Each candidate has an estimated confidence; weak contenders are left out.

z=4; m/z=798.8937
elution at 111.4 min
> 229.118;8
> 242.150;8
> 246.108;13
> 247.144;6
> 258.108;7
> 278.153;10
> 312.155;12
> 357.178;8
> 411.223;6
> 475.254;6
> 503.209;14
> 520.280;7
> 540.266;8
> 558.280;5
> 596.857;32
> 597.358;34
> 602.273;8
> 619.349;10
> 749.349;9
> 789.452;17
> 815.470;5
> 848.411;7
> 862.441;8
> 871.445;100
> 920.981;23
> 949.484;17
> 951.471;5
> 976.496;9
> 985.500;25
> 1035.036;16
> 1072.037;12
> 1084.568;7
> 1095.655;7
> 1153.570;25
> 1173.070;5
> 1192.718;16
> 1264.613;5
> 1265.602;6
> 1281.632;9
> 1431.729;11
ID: [Carbamidomethyl]-TSQEVFVMAPHSKDPSIQGFC[Carbamidomethyl]GIVEIMK
ID confidence: 35%
Measured neutral mass: 3191.546 Da
Explained peaks: 278.153 = y2, 520.280 = y4, 619.349 = y5, 789.452 = y7, 949.484 = y8, 1153.570 = y10, 1281.632 = y11, 1072.037 = y19^2+, 1173.070 = y21^2+, 246.108 = b2, 503.209 = b4, 602.273 = b5, 749.349 = b6, 848.411 = b7, 540.266 = y9-17^2+, 1264.613 = y11-17, 357.178 = internal QEV, 475.254 = internal EVFV

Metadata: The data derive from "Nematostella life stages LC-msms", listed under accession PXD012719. Species: Nematostella vectensis. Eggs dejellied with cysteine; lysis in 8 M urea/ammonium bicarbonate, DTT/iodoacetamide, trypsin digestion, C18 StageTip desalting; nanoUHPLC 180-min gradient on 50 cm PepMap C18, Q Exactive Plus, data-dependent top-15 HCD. The enzyme used for digestion was trypsin. The method of fragmentation was HCD.